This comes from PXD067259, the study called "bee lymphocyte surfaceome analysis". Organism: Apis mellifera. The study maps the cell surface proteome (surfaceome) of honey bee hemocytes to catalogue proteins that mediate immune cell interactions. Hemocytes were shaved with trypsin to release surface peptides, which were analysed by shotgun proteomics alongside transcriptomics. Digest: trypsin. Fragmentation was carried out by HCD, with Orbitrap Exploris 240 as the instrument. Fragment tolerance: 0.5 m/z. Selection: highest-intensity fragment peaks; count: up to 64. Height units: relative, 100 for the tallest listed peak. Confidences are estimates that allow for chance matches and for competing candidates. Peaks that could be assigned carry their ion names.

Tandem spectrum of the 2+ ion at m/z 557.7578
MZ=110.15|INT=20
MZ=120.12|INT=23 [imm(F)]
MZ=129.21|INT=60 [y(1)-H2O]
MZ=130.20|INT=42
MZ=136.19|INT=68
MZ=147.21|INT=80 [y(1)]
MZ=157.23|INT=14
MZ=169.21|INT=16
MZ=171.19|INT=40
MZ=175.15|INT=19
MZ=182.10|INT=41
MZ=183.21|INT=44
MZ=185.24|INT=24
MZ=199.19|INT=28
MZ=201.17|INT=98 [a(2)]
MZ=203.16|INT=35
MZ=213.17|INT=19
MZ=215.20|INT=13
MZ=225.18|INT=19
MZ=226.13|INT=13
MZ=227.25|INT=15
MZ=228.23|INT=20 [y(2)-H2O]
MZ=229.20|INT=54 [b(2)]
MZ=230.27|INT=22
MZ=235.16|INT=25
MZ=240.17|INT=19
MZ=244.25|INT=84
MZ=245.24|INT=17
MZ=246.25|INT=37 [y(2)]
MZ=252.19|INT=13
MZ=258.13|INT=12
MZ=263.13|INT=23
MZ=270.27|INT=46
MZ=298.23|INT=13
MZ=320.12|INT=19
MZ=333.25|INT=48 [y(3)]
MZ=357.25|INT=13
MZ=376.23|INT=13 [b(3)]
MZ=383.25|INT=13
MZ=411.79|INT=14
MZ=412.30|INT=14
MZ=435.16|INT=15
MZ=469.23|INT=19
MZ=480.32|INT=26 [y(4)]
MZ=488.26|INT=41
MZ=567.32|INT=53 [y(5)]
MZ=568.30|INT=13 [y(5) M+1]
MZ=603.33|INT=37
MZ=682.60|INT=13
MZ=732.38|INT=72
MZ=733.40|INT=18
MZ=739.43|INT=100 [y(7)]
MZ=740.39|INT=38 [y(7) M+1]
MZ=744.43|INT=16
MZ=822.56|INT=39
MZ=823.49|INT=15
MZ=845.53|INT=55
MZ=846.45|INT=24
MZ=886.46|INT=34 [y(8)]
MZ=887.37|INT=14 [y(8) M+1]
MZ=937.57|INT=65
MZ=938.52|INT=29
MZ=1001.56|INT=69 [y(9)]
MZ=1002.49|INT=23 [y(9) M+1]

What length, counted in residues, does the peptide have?
10 residues in total.

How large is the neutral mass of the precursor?
The value is 1113.501 Da, the product of (m/z − 1.00728) and 2.

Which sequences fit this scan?
1. IDM(+15.99)GDSFSVK - 99%

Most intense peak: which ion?
The annotation at m/z 739.43 is y(7), which stands for the last 7 residues (GDSFSVK), charge 1+.